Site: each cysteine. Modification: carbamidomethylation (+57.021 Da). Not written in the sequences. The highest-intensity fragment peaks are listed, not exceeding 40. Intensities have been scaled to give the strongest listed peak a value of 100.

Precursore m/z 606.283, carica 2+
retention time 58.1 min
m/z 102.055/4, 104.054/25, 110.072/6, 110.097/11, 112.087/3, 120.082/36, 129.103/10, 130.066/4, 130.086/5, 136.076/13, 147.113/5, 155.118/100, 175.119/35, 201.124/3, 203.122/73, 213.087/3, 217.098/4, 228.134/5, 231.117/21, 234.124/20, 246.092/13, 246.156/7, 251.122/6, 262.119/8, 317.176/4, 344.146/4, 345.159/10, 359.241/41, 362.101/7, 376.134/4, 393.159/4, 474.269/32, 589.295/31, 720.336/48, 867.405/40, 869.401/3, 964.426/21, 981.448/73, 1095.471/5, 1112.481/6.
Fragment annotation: 175.119 is y1 +R, 246.156 is y2 +A, 359.241 is y3 +L, 474.269 is y4 +D, 589.295 is y5 +D, 720.336 is y6 +M, 867.405 is y7 +F, 981.448 is y8 +N, 1112.481 is y9 +M, 231.117 is b2 +VM, 345.159 is b3 +N, 964.426 is y8-NH3, 1095.471 is y9-NH3, 203.122 is a2, 234.124 is internal NF-CO, 246.092 is internal MN, 262.119 is internal NF, 344.146 is internal DDL, 362.101 is internal MDD, 393.159 is internal MNF, 104.054 is imm M, 112.087 is imm R-NH3, 120.082 is imm F
Candidate sequences:
1) VMNFMDDLAR, probability 0.99
Mods: none
Formula: C51H82N14O16S2
Theoretical neutral mass: 1210.5475 Da
Share of listed intensity explained: 75%
Precursor neutral mass: 1210.551 Da
Order not fixed by the main ion series: none

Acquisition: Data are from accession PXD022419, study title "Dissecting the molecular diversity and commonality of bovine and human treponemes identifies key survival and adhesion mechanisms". Digest: trypsin. Acquired on Q Exactive.